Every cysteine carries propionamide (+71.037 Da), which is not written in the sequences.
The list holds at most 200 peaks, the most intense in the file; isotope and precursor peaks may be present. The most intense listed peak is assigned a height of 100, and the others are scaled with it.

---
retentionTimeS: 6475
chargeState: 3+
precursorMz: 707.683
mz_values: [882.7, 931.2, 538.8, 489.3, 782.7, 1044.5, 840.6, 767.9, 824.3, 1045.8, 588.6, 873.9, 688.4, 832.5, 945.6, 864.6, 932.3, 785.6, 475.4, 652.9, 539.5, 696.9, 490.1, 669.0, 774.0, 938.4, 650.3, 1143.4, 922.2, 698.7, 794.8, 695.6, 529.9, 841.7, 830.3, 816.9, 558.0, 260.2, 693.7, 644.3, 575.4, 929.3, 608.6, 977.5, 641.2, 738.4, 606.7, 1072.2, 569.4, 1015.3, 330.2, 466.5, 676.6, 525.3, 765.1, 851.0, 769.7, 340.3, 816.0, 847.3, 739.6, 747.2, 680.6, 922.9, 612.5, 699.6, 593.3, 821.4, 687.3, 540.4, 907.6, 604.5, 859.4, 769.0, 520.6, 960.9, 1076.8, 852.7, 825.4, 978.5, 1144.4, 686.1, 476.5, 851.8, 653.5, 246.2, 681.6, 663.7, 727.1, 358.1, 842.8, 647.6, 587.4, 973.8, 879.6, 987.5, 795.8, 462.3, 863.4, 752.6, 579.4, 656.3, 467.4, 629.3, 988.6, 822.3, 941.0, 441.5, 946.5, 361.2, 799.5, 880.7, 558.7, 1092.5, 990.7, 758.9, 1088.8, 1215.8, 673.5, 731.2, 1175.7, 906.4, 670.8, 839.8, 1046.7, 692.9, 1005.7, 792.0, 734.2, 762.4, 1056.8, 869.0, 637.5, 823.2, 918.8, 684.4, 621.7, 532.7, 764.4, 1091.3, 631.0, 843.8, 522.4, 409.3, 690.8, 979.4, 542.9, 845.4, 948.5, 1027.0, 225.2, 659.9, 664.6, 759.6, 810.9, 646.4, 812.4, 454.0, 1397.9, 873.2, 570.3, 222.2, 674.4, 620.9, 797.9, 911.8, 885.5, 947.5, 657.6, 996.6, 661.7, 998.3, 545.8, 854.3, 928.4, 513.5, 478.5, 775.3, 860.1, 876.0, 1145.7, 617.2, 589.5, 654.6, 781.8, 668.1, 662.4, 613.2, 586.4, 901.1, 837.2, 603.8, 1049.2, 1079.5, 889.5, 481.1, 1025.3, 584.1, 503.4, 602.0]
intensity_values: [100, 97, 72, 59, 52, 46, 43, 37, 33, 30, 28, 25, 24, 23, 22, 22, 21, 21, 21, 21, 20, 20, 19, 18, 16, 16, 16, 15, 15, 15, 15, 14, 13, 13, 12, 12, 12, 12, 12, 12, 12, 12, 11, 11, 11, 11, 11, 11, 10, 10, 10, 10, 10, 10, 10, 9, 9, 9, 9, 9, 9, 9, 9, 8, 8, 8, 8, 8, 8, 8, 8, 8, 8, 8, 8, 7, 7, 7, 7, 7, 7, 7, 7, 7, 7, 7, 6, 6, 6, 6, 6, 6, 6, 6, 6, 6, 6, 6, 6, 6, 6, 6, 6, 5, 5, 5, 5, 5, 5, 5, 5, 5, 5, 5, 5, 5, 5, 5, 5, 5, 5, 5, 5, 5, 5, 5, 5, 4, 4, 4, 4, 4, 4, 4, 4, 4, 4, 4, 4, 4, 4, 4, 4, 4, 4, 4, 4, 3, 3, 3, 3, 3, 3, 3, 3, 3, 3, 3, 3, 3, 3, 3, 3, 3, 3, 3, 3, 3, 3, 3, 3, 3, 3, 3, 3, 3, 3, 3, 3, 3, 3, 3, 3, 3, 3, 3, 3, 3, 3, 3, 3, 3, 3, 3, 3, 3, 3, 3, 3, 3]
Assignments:
mz,ion
246.2,y_2
361.2,y_3
462.3,y_4
575.4,y_5
646.4,y_6
906.4,y_8
669.0,y_12^2+
747.2,y_13^2+
782.7,y_14^2+
882.7,y_16^2+
608.6,b_13^2+
830.3,b_17^2+
938.4,b_19^2+
Candidate sequences:
  GSGGVTVARPEGFMEALTDAR: high
Mods: none; Formula: C89H145N27O31S; Theoretical neutral mass: 2120.0321 Da; Source protein: Aldehyde ferredoxin oxidoreductase (CPZ25_002030, A0A4P9C438); Residues: 204-224; Protein's organism: Eubacterium maltosivorans

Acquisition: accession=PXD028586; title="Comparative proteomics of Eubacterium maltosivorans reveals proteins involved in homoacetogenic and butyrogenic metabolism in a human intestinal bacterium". Biological source: Eubacterium maltosivorans. Cells harvested at late exponential phase; in-stage-tip preparation with DTT reduction, acrylamide alkylation, on-tip trypsin digestion on C18 membranes; nanoLC-MS/MS on an LTQ-Orbitrap XL. The sample was digested using trypsin. Fragment ions were generated by CID. MS2 resolution: low (0.5 m/z tolerance).